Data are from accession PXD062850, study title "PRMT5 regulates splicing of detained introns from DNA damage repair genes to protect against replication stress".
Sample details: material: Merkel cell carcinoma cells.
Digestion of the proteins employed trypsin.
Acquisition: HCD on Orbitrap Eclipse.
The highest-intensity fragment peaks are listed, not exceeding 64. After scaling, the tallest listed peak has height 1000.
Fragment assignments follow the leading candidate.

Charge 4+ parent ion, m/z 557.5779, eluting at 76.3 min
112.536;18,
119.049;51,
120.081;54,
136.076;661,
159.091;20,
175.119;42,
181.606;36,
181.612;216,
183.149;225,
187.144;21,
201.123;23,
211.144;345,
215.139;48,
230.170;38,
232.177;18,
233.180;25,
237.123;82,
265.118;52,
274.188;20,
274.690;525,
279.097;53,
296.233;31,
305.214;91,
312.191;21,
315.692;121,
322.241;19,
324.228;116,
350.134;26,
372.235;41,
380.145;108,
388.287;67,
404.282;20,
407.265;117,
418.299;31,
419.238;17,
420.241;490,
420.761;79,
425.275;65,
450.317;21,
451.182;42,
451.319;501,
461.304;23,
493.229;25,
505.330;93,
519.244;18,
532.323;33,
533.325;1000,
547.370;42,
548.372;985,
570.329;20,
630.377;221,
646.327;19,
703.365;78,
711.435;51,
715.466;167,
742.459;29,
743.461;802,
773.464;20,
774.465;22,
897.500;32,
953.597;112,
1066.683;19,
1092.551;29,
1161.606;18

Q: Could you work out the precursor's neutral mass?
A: Using (m/z − 1.00728) × 4, the mass is 2226.282 Da.

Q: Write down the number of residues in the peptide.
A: Length: 14 residues.

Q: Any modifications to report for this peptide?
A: Yes. Present: a TMTpro tag on the N-terminus and a TMTpro tag on K14.

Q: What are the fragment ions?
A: y1 +K(+304.21) at 451.32, y2 +P at 548.37, y2++ at 274.69, y3 +Y at 711.44, y5 +DA at 897.50, y7 +TY at 1161.61, b1 +(+304.21)-D at 420.24, b2 +L at 533.33, b3 +P at 630.38, b4 +I at 743.46, b6 +PL at 953.60, b7 +I at 1066.68, a2 at 505.33, a4 at 715.47, int(LP-CO) at 183.15, int(IT-CO) at 187.14, int(LP) at 211.14, int(IT) at 215.14, int(TY-CO) at 237.12, int(TY) at 265.12, int(YD) at 279.10, int(LPI) at 324.23, int(YDA) at 350.13, int(TYD) at 380.15, int(PLIT) at 425.28, int(TYDA) at 451.18, int(ITYD) at 493.23, int(PLITYD) at 703.37, immonium Y at 136.08, intact tag at 305.21

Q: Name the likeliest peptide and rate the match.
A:
- (+304.21)-DLPIPLITYDAYPK(+304.21) - 99%

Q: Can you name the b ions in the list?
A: b1, b2, b3, b4, b6 and b7.

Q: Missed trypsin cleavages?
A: No, none.